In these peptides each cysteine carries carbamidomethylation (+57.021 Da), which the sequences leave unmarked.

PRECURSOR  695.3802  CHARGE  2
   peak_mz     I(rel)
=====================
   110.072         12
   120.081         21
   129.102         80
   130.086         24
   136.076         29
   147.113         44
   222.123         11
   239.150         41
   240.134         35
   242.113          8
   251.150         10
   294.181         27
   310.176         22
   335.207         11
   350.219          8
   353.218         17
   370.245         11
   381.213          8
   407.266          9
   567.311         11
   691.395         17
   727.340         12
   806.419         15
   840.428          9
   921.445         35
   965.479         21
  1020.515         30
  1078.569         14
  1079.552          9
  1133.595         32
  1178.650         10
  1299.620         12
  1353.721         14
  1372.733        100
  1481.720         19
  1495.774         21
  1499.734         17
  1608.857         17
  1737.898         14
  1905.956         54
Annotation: y1 147.113 | y2 294.181 | y3 407.266 | y5 691.395 | y6 806.419 | y7 921.445 | y8 1020.515 | y9 1133.595 | b3 370.245 | y1-H2O 129.102 | y1-NH3 130.086 | b2-H2O 239.150 | b2-NH3 240.134 | b3-NH3 353.218 | b8-H2O 965.479 | b9-H2O 1078.569 | b9-NH3 1079.552 | immonium H 110.072 | immonium F 120.081
Proposed peptides: {"QKLVDDHFLFK": "firm, 99%"}
Mods: none
Elemental formula: C66H100N16O17
Precursor mass error: +0.4 ppm
Intensity explained: 54%
Bonds covered: 8 of 10
Residues whose order the peaks leave open: Q1-K2, H7-F8

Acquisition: The sample is from Nematostella vectensis. Digestion of the proteins employed trypsin. Instrument of acquisition: Q Exactive. Charge deconvolution was applied to those fragments whose charge was readable.